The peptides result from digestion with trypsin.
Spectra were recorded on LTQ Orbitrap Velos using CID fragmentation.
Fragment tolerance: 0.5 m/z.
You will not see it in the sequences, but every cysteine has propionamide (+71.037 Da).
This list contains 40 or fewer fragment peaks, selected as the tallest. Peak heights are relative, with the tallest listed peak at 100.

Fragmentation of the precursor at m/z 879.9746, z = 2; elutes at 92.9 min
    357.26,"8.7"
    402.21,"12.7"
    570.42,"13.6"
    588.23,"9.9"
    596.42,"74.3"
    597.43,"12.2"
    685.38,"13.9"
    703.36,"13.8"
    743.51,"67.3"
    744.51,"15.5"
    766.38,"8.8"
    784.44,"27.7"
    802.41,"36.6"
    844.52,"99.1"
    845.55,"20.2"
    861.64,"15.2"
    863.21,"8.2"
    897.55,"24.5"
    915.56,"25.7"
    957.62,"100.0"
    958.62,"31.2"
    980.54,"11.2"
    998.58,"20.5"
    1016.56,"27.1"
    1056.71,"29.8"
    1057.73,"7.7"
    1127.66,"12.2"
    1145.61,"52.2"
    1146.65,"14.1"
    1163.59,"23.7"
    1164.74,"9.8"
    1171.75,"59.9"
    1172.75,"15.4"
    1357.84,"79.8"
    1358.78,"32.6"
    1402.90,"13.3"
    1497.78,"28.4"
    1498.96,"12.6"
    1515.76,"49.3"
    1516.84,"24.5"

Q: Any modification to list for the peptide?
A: No modification to report.

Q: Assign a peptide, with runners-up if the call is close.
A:
1. TGSGVWDVLTFPAAIPK: high

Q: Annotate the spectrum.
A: 357.26 (y3) | 596.42 (y6) | 743.51 (y7) | 844.52 (y8) | 957.62 (y9) | 1056.71 (y10) | 1171.75 (y11) | 1357.84 (y12) | 402.21 (b5) | 588.23 (b6) | 703.36 (b7) | 802.41 (b8) | 915.56 (b9) | 1016.56 (b10) | 1163.59 (b11) | 1515.76 (b15) | 570.42 (b6-H2O) | 685.38 (b7-H2O) | 784.44 (b8-H2O) | 897.55 (b9-H2O) | 998.58 (b10-H2O) | 1145.61 (b11-H2O) | 1497.78 (b15-H2O) | 597.43 (y6+i) | 744.51 (y7+i) | 845.55 (y8+i) | 958.62 (y9+i) | 1057.73 (y10+i) | 1146.65 (b11-H2O+i) | 1164.74 (b11+i) | 1172.75 (y11+i) | 1358.78 (y12+i) | 1498.96 (b15-H2O+i) | 1516.84 (b15+i)